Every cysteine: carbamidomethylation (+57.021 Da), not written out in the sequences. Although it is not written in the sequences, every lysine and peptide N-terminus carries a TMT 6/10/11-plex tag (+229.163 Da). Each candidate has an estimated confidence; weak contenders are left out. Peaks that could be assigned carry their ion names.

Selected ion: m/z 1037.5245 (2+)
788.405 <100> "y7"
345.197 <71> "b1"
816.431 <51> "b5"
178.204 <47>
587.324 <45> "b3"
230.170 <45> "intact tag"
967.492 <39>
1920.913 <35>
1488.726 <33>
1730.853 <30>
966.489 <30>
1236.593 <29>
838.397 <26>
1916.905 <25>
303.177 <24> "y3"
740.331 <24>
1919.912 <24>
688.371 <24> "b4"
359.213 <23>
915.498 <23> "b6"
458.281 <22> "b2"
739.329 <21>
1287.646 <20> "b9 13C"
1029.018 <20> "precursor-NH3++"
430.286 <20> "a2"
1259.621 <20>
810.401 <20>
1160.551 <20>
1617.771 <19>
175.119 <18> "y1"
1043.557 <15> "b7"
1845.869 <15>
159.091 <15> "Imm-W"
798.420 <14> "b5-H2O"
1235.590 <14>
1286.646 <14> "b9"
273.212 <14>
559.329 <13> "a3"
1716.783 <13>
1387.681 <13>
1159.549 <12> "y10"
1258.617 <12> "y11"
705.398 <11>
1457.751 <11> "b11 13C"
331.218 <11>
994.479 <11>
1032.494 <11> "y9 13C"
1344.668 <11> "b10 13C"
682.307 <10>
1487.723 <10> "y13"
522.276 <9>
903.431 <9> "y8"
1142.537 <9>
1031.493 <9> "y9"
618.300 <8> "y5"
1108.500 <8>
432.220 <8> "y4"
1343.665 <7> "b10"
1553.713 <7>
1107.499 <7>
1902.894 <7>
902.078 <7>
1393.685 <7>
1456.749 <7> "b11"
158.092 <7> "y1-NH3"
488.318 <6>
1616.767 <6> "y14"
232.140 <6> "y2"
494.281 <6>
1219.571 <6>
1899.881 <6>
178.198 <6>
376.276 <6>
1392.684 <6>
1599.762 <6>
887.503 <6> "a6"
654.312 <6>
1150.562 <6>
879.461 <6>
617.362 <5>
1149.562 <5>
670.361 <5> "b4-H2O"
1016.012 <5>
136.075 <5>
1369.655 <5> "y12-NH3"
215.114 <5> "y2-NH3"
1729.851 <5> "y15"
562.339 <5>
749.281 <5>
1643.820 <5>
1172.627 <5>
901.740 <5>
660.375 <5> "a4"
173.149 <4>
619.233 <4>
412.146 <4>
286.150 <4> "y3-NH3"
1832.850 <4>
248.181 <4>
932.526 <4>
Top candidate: DIETQVQQDGLWEAGR, probability 99%
Modifications: only the fixed ones; Elemental formula: C86[13C]4H141N24[15N]O31; Calculated mass: 2073.0330 Da; Matched intensity: 48%; Protein match: GDH/6PGL endoplasmic bifunctional protein (H6pd, Q8CFX1); Residues: 120-135; Organism: Mus musculus; Residues the ladder does not order: none
Likely interfering peptide: EYCGVPGDGYEELIRS (2+), giving 488.318 (y4), 522.276 (b2), 617.362 (y5), 682.307 (b3), 739.329 (b4), 838.397 (b5), 966.489 (y8), 1107.499 (b8), 1235.590 (y11)

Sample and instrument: The origin of the sample is Mus musculus. Recorded for this sample: run type: fraction series; material: liver; genotype: Hlcs floxed; time: 24 h fasted; tmt mix: eGFP-injected control and iCre-injected Hlcs liver knockout; fraction: 22. Protease used: trypsin. The fragmentation method was HCD, and the measurements were made on Orbitrap Fusion Lumos.